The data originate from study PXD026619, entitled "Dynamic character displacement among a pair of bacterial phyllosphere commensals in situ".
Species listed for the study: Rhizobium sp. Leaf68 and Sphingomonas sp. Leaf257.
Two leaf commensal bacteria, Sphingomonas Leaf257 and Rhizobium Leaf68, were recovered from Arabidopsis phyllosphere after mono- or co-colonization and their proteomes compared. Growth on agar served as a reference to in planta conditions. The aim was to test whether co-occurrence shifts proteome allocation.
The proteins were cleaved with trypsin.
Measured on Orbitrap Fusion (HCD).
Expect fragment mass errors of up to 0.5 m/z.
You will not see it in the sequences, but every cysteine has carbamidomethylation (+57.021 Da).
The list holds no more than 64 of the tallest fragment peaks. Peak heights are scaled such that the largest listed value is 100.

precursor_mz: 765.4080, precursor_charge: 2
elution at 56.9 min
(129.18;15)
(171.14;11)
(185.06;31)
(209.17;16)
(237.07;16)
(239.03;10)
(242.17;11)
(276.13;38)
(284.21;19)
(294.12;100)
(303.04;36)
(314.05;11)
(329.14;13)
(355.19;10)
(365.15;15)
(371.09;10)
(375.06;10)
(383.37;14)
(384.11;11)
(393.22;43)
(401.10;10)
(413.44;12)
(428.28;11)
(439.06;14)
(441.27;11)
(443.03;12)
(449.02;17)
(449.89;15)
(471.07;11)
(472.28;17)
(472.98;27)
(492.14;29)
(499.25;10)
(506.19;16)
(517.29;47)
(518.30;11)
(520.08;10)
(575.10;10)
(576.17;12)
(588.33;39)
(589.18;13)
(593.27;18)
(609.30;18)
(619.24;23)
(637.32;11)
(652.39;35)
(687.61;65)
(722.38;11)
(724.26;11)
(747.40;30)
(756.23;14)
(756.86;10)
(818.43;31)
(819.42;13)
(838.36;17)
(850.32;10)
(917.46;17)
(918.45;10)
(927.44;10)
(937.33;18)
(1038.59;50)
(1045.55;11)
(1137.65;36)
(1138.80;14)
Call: GVHVVTVNDYLASR
Estimated probability: 99%
Competing matches: none
Modifications: none
Calculated monoisotopic mass: 1528.7998 Da
Explained intensity: 38%
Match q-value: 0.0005
Peaks accounted for: b3-H2O 276.13, b3 294.12, a4 365.15, b4 393.22, b5 492.14, b6 593.27, y5 609.30, y12++ 687.61, y6 724.26, parent-H2O++ 756.23, y7 838.36, y8 937.33, y9 1038.59, y10 1137.65, y10 isotope 1138.80